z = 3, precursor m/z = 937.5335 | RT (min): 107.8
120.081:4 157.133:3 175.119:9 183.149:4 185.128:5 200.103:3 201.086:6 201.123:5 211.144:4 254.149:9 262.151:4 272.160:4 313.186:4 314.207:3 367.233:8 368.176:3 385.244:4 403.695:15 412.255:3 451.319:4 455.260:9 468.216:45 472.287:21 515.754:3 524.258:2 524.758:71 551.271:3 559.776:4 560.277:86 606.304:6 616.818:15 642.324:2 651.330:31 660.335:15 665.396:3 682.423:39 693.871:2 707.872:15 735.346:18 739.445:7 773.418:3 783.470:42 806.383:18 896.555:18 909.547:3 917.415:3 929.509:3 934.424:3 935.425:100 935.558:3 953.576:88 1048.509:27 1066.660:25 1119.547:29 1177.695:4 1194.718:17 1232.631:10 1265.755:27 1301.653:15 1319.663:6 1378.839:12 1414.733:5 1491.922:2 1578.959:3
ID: [TMTpro]-GEDEAELALSLLAQLGITPLPLSR
Confidence: secure, 99%
Alternatives: none
Modified residues: a TMTpro tag on the N-terminus | Calculated mass: 2809.5762 Da | Cleavages seen: 19 of 23 | Protein match: Microtubule-associated protein 1S (MAP1S, Q66K74) | Order taken from the database: G1-D3, P19-L20, P21-L22
Peak annotations: 157.133 LA-CO internal | 175.119 y(1) | 183.149 PL-CO internal | 185.128 LA internal | 200.103 AQ internal | 201.086 EA internal | 201.123 LS internal | 211.144 PL internal | 254.149 ALS-H2O internal | 262.151 y(2) | 272.160 ALS internal | 313.186 LAQ internal | 314.207 LSL internal | 385.244 LALS internal | 412.255 QLGI internal | 455.260 y(4)-NH3 | 472.287 y(4) | 606.304 b(3) | 665.396 y(6)-NH3 | 682.423 y(6) | 735.346 b(4) | 783.470 y(7) | 806.383 b(5) | 896.555 y(8) | 917.415 b(6)-H2O | 935.425 b(6) | 935.558 y(9)-H2O | 953.576 y(9) | 1048.509 b(7) | 1066.660 y(10) | 1119.547 b(8) | 1177.695 y(11)-NH3 | 1194.718 y(11) | 1232.631 b(9) | 1265.755 y(12) | 1301.653 b(10)-H2O | 1319.663 b(10) | 1378.839 y(13) | 1414.733 b(11)-H2O | 1491.922 y(14) | 1578.959 y(15)

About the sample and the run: The sample was taken from Homo sapiens. The protease here was trypsin. How were the spectra acquired? On Orbitrap Exploris 480, using HCD.